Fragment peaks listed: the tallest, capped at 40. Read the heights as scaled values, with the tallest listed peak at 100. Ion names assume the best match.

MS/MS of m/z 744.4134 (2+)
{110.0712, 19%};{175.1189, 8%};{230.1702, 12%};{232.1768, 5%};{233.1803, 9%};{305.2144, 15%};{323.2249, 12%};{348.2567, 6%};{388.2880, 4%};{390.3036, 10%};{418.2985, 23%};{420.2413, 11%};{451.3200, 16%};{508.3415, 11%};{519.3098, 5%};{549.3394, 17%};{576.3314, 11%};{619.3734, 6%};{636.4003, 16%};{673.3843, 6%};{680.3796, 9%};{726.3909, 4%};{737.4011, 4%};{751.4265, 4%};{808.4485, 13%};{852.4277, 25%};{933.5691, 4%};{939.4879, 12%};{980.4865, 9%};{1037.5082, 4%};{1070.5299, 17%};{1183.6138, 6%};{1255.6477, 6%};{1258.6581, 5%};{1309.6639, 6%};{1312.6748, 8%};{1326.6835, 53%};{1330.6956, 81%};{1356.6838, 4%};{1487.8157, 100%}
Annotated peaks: y_1 at 451.3200, y_2 at 508.3415, y_3 at 636.4003, y_4 at 751.4265, y_5 at 808.4485, y_6 at 939.4879, y_7 at 1070.5299, b_1 at 418.2985, b_2 at 549.3394, b_3 at 680.3796, b_4 at 737.4011, b_5 at 852.4277, b_6 at 980.4865, b_7 at 1037.5082, y_3-NH3 at 619.3734, a_1 at 390.3036, parent at 1487.8157, intact tag at 305.2144
Best match: (+304.21)-LMMGDQGK(+304.21), 99%
Modified residues: a TMTpro tag on the N-terminus and a TMTpro tag on K8 | Theoretical neutral mass: 1486.8133 Da | Precursor mass error: -0.7 ppm | Matched intensity: 52% | Bonds covered: 7 of 7 | Protein match: Neurexin-1 (Nrxn1, Q63372) | Precursor neutral mass: 1486.812 Da

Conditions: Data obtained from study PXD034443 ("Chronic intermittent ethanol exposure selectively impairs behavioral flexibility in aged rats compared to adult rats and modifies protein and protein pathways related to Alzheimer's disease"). The sample is from Rattus norvegicus. Recorded for this sample: material: hippocampus; time: aged (70 weeks old at start); tmt mix: ethanol gavage and water gavage rats; fraction: 11. The protease here was trypsin. Analysis was carried out on Q Exactive HF.